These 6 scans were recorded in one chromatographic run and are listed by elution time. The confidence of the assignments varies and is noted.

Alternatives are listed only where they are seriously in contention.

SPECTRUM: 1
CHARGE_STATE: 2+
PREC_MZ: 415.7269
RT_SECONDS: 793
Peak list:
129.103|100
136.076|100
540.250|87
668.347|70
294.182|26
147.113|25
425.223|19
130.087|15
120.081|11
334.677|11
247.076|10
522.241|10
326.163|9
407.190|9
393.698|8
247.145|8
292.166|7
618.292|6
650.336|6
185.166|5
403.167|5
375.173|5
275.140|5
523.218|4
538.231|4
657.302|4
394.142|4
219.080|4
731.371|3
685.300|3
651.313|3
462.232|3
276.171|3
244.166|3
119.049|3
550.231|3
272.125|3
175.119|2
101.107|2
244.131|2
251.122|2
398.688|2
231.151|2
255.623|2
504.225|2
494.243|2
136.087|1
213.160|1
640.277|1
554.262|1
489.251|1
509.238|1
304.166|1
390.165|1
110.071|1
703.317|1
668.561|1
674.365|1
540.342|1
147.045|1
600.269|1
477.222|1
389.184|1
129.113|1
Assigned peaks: y1+ +K (147.113), y2+ +P (244.166), y4+ +MN (489.251), y5+ +E (618.292), y6+ +L (731.371), b2+ +VL (213.160), y1-H2O+ (129.103), y1-NH3+ (130.087), a2+ (185.166), K immonium (101.107)
Sequence: VLEMNPK, probability 0.90

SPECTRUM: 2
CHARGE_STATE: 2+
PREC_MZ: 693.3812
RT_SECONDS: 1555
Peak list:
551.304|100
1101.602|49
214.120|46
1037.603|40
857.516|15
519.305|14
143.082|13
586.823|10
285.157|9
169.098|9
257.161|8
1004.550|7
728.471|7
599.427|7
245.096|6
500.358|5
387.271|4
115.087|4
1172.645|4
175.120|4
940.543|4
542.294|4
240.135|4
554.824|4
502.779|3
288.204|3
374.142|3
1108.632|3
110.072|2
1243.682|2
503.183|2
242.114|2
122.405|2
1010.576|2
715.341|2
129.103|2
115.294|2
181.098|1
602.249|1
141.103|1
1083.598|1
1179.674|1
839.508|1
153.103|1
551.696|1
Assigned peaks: y1+ +R (175.120), y2+ +L (288.204), y3+ +V (387.271), y4+ +I (500.358), y5+ +V (599.427), y6+ +E (728.471), y7+ +E (857.516), y8+ +M(ox) (1004.550), y8++ (502.779), y9+ +P (1101.602), y9++ (551.304), y10+ +A (1172.645), y10++ (586.823), y11+ +A (1243.682), b2+ +AA (143.082), b3+ +A (214.120), b4+ +A (285.157), y7-H2O+ (839.508), y9-CH4SO+ (1037.603), y9-H2O+ (1083.598), y9-CH4SO++ (519.305), y9-H2O++ (542.294), y10-CH4SO++ (554.824), y11-CH4SO+ (1179.674), a2+ (115.087), a4+ (257.161), int(AP-CO) (141.103), int(AP) (169.098), int(AAP) (240.135), int(PM(ox)) (245.096), int(PM(ox)E) (374.142), int(PM(ox)EE) (503.183), int(PM(ox)EEV) (602.249), int(PM(ox)EEVI) (715.341)
Sequence: AAAAPM(ox)EEVIVLR, probability 0.99

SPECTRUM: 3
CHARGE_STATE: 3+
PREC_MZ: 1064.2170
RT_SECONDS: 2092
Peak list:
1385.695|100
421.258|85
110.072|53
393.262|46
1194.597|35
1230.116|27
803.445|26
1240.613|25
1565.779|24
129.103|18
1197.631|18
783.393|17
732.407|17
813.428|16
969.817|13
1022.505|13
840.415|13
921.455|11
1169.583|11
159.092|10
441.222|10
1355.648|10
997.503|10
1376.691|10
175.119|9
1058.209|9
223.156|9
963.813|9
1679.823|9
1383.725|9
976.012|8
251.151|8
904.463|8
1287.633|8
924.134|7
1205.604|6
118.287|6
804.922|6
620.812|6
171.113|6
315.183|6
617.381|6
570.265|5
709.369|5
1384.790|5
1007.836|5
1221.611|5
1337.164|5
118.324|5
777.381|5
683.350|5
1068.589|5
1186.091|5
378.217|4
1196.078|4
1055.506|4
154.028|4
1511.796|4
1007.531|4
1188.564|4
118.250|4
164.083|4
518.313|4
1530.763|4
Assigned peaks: y1+ +R (175.119), y3+ +HE (441.222), y4+ +E (570.265), y5+ +L (683.350), y7+ +HT (921.455), y8+ +T (1022.505), y9+ +F (1169.583), y10+ +A (1240.613), y10++ (620.812), y11+ +D (1355.648), y13+ +PL (1565.779), y13++ (783.393), y14+ +N (1679.823), y14++ (840.415), y15++ +K (904.463), y16++ +W (997.503), y20++ (1194.597), y21++ +A (1230.116), y22++ +D (1287.633), y23++ +V (1337.164), y24++ +P (1385.695), y25+++ +H (969.817), b2+ +AV (171.113), b4+ +LH (421.258), b5+ +P (518.313), b6+ +V (617.381), b7+ +D (732.407), b8+ +A (803.445), b11+ +PPA (1068.589), b12+ +E (1197.631), b14+ +WK (1511.796), b15++ +N (813.428), b18++ +PLD (976.012), y20-NH3++ (1186.091), y21-NH3++ (1221.611), y24-H2O++ (1376.691), b15-NH3++ (804.922), a4+ (393.262), p-H2O+++ (1058.209), int(LH-CO) (223.156), int(LH) (251.151), int(WK) (315.183), int(PPAEWK) (709.369), H immonium (110.072), W immonium (159.092)
Sequence: AVLHPVDAPPAEWKNPLDAFTHTLEHER, probability 0.99

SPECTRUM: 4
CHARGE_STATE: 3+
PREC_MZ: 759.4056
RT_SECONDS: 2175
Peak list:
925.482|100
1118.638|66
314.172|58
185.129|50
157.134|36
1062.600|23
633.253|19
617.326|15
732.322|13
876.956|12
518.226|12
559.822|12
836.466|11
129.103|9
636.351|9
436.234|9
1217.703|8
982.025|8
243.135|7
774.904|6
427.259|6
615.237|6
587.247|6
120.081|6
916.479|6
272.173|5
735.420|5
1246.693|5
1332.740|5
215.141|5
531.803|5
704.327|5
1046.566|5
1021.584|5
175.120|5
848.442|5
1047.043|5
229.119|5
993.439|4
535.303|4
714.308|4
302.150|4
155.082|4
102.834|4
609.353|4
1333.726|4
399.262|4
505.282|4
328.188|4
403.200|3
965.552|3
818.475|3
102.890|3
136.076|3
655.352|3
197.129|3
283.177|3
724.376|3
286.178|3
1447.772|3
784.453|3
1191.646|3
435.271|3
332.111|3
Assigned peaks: y1+ +R (175.120), y4+ +GFG (436.234), y5+ +V (535.303), y6+ +T (636.351), y7+ +V (735.420), y8+ +T (836.466), y10+ +GK (1021.584), y11+ +P (1118.638), y11++ (559.822), y12+ +V (1217.703), y12++ (609.353), y13+ +D (1332.740), y14+ +D (1447.772), y14++ (724.376), y15++ +T (774.904), y16++ +F (848.442), y17++ +G (876.956), y18++ +P (925.482), y19++ +L (982.025), b2+ +AL (185.129), b3+ +E (314.172), b4+ +L (427.259), y18-H2O++ (916.479), a2+ (157.134), a3+ (286.178), a4+ (399.262), int(PG) (155.082), int(VP) (197.129), int(LE-CO) (215.141), int(LE) (243.135), int(PGK) (283.177), int(PGF) (302.150), int(TDD) (332.111), int(PGFT) (403.200), int(PGFTD) (518.226), int(PGFTDD) (633.253), F immonium (120.081)
Sequence: ALELPGFTDDVPGKTVTVGFGR, probability 0.99

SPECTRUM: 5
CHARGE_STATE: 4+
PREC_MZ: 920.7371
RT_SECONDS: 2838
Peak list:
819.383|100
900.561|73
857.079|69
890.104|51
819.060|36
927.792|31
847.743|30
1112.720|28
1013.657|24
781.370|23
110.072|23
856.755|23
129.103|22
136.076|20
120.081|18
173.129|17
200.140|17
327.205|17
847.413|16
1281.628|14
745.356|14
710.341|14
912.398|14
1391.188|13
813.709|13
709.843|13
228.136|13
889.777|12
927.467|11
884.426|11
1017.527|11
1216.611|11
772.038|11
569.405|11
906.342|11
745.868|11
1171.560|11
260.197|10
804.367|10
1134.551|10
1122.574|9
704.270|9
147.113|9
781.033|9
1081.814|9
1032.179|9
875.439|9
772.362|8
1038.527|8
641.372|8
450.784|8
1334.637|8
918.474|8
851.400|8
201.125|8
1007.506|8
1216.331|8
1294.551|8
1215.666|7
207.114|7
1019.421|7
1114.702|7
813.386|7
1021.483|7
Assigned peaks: y1+ +K (147.113), y2+ +L (260.197), y5+ +PIV (569.405), y8+ +PFS (900.561), y8++ (450.784), y9+ +L (1013.657), y10+ +V (1112.720), b9+ (1021.483), b10+ +L (1134.551), b11+ +F (1281.628), b12++ +H (709.843), b13++ +A (745.356), b19+++ (781.033), b20+++ +N (819.060), b21+++ +I (856.755), b22+++ +V (889.777), b23+++ +L (927.467), y1-H2O+ (129.103), a2+ (207.114), int(NIV) (327.205), int(PFSPIV) (641.372), H immonium (110.072), F immonium (120.081), Y immonium (136.076), b12++ M+1 (710.341), b19+++ M+1 (781.370)
Sequence: YADEIDRSALFHAMKEYYHNIVLPFSPIVLK, probability 0.90

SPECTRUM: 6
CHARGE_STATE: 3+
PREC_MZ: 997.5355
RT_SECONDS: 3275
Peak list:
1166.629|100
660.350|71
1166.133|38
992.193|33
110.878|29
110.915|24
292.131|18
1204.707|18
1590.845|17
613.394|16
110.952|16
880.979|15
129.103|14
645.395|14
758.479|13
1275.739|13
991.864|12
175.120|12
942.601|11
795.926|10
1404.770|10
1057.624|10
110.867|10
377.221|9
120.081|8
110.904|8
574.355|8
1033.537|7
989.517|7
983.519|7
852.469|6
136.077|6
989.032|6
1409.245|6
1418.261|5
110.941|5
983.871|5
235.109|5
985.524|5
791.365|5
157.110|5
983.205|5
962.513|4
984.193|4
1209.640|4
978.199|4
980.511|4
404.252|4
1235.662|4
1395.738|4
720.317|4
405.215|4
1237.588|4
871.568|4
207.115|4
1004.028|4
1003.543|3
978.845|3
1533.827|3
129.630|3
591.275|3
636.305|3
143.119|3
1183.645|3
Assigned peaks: y1+ +R (175.120), y12++ (613.394), y19++ (1003.543), y22++ +PVE (1166.133), b5+ (660.350), b8+ +PVE (985.524), y1-H2O+ (157.110), y26-NH3++ (1409.245), p-NH3+++ (991.864), F immonium (120.081), p-NH3+++ M+1 (992.193), y22++ M+1 (1166.629)
Sequence: RQFLDPVEMAMFNADVIRVLAGTGALR, probability 0.60

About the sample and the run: Species listed for the study: Nitratidesulfovibrio vulgaris str. Hildenborough and Methanococcus maripaludis S2. Digestion enzyme: trypsin. Fragmentation: HCD; instrument: Orbitrap Exploris 480.